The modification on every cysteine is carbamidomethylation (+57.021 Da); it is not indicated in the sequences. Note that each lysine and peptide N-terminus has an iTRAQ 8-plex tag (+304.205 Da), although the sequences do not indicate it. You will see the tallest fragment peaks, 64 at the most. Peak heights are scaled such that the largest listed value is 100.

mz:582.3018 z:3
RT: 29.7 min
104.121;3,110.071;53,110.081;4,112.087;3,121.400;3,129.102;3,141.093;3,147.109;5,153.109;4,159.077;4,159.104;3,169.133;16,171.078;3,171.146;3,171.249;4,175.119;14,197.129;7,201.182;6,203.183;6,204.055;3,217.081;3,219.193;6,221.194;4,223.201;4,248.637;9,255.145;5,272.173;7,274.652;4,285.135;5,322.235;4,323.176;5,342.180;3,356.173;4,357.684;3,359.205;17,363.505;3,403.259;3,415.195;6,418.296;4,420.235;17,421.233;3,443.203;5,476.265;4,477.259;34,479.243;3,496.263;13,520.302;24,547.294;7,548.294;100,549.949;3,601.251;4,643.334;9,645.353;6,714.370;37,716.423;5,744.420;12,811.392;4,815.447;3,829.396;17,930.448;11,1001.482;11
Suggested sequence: DGAPVATN[+0.9840]AFHSPR (99%)
Formula: C69[13C]7H117N22[15N]O24; Theoretical neutral mass: 1743.8847 Da; Error: -0.6 ppm; Share of listed intensity explained: 80%; Bonds covered: 13 of 13; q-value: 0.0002
Interpreted peaks: 110.071 H immonium, 112.087 R-NH3 immonium, 169.133 internal-PV-CO, 175.119 y1, 197.129 internal-PV, 217.081 internal-TN[+0.9840], 248.637 y4(2+), 255.145 y2-NH3, 272.173 y2, 285.135 internal-FH, 342.180 y3-NH3, 356.173 internal-AFH, 357.684 y6(2+), 359.205 y3, 415.195 y7(2+), 420.235 b1, 443.203 internal-AFHS, 477.259 b2, 479.243 y4-NH3, 496.263 y4, 520.302 a3, 548.294 b3, 643.334 y5, 645.353 b4, 714.370 y6, 716.423 a5, 744.420 b5, 811.392 y7-H2O, 815.447 b6, 829.396 y7, 930.448 y8, 1001.482 y9

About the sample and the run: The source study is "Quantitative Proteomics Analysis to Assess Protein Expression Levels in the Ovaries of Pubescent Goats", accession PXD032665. Sampled organism(s): Capra hircus. Sample details: strain: Anhui white goat; material: ovary; itraq mix: prepubertal and pubertal ovaries. Digestion protease: trypsin. Instrument = Q Exactive HF.